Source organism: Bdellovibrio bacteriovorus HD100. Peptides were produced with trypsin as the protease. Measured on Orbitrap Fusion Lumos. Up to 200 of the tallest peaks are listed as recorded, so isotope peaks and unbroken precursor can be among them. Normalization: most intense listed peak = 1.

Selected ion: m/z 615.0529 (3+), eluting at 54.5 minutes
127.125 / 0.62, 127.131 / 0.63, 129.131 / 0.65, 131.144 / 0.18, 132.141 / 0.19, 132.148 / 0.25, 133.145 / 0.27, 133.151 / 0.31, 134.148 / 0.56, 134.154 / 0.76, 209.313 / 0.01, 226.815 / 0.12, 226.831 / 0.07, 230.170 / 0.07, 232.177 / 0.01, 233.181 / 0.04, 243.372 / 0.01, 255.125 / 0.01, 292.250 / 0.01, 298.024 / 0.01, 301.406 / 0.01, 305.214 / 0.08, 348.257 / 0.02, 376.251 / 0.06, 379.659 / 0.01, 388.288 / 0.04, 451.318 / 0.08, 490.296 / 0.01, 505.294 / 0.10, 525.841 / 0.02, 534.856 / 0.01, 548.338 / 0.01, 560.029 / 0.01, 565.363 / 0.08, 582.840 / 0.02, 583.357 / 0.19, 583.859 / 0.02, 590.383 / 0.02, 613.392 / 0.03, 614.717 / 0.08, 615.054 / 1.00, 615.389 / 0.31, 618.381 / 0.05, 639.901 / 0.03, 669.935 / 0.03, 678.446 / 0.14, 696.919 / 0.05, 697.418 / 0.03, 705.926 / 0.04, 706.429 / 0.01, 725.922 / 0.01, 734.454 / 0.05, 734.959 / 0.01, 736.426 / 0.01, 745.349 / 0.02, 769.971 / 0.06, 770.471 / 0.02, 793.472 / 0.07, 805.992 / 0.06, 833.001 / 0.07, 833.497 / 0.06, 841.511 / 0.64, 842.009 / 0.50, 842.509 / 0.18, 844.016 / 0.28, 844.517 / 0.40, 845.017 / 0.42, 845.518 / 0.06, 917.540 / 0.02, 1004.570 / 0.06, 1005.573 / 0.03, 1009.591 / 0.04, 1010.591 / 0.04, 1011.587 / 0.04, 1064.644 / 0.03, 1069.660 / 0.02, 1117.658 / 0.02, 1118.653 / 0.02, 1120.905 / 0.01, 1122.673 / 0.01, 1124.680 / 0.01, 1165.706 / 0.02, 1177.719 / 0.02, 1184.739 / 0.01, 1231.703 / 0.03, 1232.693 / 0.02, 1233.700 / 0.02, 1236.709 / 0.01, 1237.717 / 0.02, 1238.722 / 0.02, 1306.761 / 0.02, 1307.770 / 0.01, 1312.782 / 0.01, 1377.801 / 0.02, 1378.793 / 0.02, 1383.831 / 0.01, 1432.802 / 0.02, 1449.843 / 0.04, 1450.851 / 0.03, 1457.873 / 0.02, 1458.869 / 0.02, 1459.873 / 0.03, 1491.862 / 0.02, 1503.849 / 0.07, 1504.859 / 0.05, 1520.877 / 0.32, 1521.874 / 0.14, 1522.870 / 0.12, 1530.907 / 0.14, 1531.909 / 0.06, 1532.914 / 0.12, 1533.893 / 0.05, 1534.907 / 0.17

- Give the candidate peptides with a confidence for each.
  #1 [TMTpro]-AEIK[TMTpro]DLNK[TMTpro] [near certain, 99%]

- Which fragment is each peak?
  615.054: prec³⁺, 134.154: reporter, 129.131: reporter, 127.131: reporter, 127.125: reporter, 134.148: reporter, 133.151: reporter, 615.389: prec³⁺ 13C, 133.145: reporter, 132.148: reporter, 583.357: b5²⁺, 132.141: reporter, 131.144: reporter, 678.446: y3, 505.294: b2, 305.214: intact tag, 565.363: y2, 451.318: y1, 793.472: y4, 376.251: b1, 696.919: b7²⁺, 618.381: b3, 734.454: y7²⁺, 669.935: y6²⁺, 697.418: b7²⁺ 13C, 639.901: b6²⁺, 613.392: y5²⁺, 583.859: b5²⁺ 13C, 1165.706: b5, 590.383: a3, 348.257: a1, 525.841: b4²⁺, 734.959: y7²⁺ 13C, 548.338: y2-NH3

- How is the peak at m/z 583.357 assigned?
  m/z 583.357 is b5²⁺: the first 5 residues (AEIKD), charge 2+.

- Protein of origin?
  Uncharacterized protein (Bd3730, Q6MH33), residues 100 to 107.